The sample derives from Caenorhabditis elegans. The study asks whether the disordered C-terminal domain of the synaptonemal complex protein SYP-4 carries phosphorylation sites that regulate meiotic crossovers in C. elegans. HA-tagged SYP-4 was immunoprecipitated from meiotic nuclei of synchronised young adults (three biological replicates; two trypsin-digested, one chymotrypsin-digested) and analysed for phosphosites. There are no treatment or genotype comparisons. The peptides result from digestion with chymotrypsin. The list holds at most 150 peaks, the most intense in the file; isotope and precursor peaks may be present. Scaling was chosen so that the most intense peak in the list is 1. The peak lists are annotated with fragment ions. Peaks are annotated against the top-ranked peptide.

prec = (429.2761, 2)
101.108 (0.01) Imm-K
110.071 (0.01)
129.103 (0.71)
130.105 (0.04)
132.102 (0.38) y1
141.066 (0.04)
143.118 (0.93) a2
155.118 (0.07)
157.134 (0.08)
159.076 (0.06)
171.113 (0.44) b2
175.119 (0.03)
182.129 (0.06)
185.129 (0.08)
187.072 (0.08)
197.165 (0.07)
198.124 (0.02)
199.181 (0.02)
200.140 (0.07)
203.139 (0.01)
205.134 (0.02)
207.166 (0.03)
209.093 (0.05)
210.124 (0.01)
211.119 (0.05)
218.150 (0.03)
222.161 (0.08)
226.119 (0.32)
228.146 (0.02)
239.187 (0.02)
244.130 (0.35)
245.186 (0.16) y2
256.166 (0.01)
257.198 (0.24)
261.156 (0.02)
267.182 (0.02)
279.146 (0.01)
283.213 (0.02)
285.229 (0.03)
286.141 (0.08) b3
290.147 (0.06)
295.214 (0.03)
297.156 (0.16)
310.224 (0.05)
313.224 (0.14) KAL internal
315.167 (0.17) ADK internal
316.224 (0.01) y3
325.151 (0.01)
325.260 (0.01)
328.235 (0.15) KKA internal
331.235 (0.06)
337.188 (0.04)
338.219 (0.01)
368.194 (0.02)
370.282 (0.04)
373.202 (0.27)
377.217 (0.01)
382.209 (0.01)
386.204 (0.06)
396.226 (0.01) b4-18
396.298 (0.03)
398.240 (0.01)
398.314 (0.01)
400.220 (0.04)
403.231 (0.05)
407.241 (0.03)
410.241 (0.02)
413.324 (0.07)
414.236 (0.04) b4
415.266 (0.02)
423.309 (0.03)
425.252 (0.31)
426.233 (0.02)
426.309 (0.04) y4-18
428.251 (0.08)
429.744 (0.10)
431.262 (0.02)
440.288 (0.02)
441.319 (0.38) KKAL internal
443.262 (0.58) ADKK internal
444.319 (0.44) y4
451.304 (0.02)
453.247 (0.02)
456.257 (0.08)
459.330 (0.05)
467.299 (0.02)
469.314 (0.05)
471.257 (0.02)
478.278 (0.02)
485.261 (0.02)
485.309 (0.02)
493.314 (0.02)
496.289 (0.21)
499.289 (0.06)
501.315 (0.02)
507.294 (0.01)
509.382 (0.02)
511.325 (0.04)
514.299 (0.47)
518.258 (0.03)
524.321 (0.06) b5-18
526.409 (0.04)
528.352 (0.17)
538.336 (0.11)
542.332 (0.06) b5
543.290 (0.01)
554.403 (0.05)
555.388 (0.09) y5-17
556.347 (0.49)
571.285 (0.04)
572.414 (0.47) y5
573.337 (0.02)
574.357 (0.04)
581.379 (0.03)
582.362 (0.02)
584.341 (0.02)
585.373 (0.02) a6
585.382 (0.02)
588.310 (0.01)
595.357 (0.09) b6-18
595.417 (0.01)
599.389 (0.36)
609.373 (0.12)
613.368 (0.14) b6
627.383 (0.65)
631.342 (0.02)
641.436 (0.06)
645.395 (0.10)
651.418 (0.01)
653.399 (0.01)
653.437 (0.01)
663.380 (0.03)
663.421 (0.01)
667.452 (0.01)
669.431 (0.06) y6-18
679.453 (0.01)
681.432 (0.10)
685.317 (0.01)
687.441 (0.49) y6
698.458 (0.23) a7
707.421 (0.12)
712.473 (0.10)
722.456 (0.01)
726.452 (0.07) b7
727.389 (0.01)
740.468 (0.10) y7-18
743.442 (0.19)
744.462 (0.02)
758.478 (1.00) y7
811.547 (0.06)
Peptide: VADKKALL (very high, 99%)
Modifications: none
Mass error: -0.6 ppm
Explained intensity: 44%
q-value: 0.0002
Protein match: Large ribosomal subunit protein uL18 (rpl-5, P49405)
Position in protein: 278-285
Precursor neutral mass: 856.538 Da
Peptide ends: one end was not made by the enzyme